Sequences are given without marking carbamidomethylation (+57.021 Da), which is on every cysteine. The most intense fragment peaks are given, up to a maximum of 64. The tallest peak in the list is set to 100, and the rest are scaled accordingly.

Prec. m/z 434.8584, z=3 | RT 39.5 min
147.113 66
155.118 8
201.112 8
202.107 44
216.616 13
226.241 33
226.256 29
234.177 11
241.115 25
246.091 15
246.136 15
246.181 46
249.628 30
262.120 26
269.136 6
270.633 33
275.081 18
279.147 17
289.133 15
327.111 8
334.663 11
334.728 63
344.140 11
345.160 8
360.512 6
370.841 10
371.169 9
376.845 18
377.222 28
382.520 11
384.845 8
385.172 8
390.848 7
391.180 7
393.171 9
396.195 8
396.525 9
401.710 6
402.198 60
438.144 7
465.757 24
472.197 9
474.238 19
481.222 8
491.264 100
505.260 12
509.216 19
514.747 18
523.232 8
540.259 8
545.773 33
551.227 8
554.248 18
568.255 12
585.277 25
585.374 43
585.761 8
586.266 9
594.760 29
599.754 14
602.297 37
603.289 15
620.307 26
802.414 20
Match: NCKS(ph)LENMVK
P(correct): 99%
Chemical formula: C49H88N15O20PS2 | Calculated monoisotopic mass: 1301.5509 Da | Precursor error: +1.9 ppm | Share of listed intensity explained: 49% | Backbone bonds with an ion: 7 of 9 | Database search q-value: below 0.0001 | Protein match: Protein DJ-1 homolog A (DJ1A, Q9FPF0) | Position in protein: 85-94 | Protein's organism: Arabidopsis thaliana | Precursor neutral mass: 1301.553 Da | Order taken from the database: K3-L5
Assignments:
ion	m/z
y1	147.113
internal NM	246.091
y4++	246.136
y2	246.181
b2	275.081
internal CK	289.133
internal NMV	345.160
y3	377.222
y7-H3PO4++	401.710
prec-H3PO4+++	402.198
y8-H3PO4++	465.757
b4-H3PO4	472.197
y4-NH3	474.238
y4	491.264
y8++	514.747
y9-H3PO4++	545.773
b5-H3PO4	585.277
y9-H2O++	585.761
y9-H2O++ 13C	586.266
y9++	594.760
y5-H2O	602.297
y5	620.307
y7-H3PO4	802.414

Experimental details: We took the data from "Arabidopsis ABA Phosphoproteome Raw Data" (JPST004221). The sample analysed here came from Arabidopsis thaliana. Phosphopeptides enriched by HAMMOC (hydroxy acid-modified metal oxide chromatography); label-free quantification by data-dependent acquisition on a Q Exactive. Conditions of this sample: strain: Col-0; genotype: wild type; material: root; treatment: abscisic acid (ABA); dose: 50 µM; time: 0 min; extract: phosphopeptide enrichment (HAMMOC). Cleavage enzyme: trypsin. Spectra from Q Exactive, fragmentation method HCD.